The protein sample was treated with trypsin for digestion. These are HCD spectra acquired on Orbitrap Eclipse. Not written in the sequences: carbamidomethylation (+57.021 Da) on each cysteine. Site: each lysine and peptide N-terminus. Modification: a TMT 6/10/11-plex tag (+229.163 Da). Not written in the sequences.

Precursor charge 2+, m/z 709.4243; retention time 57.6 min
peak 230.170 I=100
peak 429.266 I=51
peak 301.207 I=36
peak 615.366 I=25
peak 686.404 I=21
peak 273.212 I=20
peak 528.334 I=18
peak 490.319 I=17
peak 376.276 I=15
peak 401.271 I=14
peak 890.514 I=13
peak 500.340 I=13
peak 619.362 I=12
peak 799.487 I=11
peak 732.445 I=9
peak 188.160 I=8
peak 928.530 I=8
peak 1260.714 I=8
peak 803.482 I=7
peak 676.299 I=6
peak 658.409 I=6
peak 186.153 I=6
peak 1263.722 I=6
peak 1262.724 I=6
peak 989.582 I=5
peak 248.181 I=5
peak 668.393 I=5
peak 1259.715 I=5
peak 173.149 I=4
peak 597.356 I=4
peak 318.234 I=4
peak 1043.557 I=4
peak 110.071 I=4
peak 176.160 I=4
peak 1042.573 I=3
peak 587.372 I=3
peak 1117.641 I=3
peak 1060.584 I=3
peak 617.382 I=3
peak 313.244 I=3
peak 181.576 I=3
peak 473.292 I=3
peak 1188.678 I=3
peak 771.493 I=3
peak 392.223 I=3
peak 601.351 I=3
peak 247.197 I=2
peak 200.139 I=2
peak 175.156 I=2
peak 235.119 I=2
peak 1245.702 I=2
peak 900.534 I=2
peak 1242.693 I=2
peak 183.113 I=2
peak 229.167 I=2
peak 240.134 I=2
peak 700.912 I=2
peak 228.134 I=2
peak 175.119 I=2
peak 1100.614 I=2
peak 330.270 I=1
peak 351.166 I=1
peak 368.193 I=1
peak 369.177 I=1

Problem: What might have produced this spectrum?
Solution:
1) AQVSALENK (prob. 99%)

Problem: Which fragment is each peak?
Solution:
200.14,int(QV-CO)
228.13,int(QV)
230.17,intact tag
273.21,a1
301.21,b1
376.28,y1
401.27,a2
429.27,b2
473.29,y2-NH3
490.32,y2
500.34,a3
528.33,b3
587.37,a4
597.36,b4-H2O
601.35,y3-H2O
615.37,b4
619.36,y3
658.41,a5
668.39,b5-H2O
686.40,b5
700.91,parent-NH3^2
732.45,y4
771.49,a6
799.49,b6
803.48,y5
890.51,y6
900.53,a7
928.53,b7
989.58,y7
1042.57,b8
1100.61,y8-NH3
1117.64,y8

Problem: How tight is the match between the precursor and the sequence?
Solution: Theoretical m/z 709.4244; mass error -0.1 ppm.